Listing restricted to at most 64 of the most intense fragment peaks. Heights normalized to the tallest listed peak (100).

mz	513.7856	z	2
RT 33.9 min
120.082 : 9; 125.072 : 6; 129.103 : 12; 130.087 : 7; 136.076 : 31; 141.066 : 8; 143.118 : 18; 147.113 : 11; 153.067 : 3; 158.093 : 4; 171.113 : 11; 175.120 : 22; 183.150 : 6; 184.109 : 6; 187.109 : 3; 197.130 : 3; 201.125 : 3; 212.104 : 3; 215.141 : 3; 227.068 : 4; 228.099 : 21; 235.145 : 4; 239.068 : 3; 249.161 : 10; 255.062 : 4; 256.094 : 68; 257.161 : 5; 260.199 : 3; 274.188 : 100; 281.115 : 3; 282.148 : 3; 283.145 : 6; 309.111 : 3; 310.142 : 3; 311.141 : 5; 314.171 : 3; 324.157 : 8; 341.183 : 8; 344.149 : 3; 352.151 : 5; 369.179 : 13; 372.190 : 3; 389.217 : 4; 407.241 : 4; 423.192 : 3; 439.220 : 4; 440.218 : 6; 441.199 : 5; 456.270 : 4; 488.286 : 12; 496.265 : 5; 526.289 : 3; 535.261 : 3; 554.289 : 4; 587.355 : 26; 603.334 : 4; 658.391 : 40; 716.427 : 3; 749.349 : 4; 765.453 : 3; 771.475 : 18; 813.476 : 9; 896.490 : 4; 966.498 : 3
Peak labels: 274.188 y2 | 256.094 b2 | 658.391 y6 | 587.355 y5 | 175.120 y1 | 228.099 a2 | 771.475 y7 | 143.118 int AV-CO | 369.179 b3 | 488.286 y4 | 171.113 int AV | 141.066 b1 | 341.183 a3 | 440.218 b4 | 352.151 b3-NH3 | 257.161 y2-NH3 | 389.217 y3 | 158.093 y1-NH3 | 372.190 y3-NH3 | 239.068 b2-NH3 | 423.192 b4-NH3 | 314.171 int VVD
Possible identities: {"[+26.0157]-NDLAVVDVR": "probable"}
PTMs: an acetaldehyde adduct on the N-terminus | Theoretical neutral mass: 1025.5506 Da | Matched intensity: 64% | Organism: Homo sapiens | Measured neutral mass: 1025.557 Da | Residues the ladder does not order: none

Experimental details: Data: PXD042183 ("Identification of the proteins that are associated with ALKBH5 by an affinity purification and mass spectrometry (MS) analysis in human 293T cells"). Species of origin: Homo sapiens. Sample conditions: strain: HEK293T; material: nuclear extract; genotype: overexpression of HA-tagged ALKBH5; treatment: anti-HA affinity purification (bait HA-ALKBH5); medium: DMEM with 10% fetal bovine serum; extract: anti-HA immunoprecipitate, in-gel. Enzyme used for proteolysis: trypsin. MS2 spectra: HCD, acquired on Q Exactive.